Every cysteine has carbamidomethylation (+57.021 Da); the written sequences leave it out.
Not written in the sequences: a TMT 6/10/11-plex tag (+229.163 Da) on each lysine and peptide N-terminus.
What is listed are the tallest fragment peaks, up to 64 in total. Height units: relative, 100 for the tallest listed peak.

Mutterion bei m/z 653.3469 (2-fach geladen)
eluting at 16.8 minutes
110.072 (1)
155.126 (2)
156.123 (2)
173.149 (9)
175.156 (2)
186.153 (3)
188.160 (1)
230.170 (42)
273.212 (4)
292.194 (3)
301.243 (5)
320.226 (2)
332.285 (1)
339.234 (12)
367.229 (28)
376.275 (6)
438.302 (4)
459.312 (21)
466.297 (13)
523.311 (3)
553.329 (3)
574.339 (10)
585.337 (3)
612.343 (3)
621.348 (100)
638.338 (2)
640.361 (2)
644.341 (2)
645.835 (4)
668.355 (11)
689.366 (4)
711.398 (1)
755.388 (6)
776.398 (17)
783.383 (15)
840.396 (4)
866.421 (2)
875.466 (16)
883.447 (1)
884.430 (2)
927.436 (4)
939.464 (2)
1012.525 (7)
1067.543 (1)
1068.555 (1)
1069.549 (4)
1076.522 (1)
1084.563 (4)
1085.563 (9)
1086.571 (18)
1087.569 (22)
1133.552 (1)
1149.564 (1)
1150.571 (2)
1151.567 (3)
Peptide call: HVSDDM[+15.9949]K
P(correct): 99%
Other contenders: none
Formula: C49[13C]8H94N12[15N]2O18S; Monoisotopic mass: 1304.6800 Da; Precursor error: -0.6 ppm; Matched intensity: 72%; Cleavages seen: 6 of 6; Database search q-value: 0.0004; Source protein: Adenylyl cyclase-associated protein 1 (Cap1, Q08163); Position in protein: 272-278
Interpreted peaks: p-CH4SO^2 621.35; intact tag 230.17; b1 367.23; y2-CH4SO 459.31; y5-CH4SO 776.40; y6-CH4SO 875.47; b5 783.38; b2 466.30; a1 339.23; b4 668.36; y3-CH4SO 574.34; a5 755.39; y1 376.28; a2 438.30; y4-CH4SO 689.37; y5 840.40; b3 553.33; y2 523.31; a4 640.36; y6 939.46; y3 638.34; p-H2O^2 644.34; b6-CH4SO 866.42; immonium H 110.07

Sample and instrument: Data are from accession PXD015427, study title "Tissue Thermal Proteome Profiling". Organism(s): Rattus norvegicus. Digestion protease: trypsin. Mass spectrometer Q Exactive, fragmentation HCD.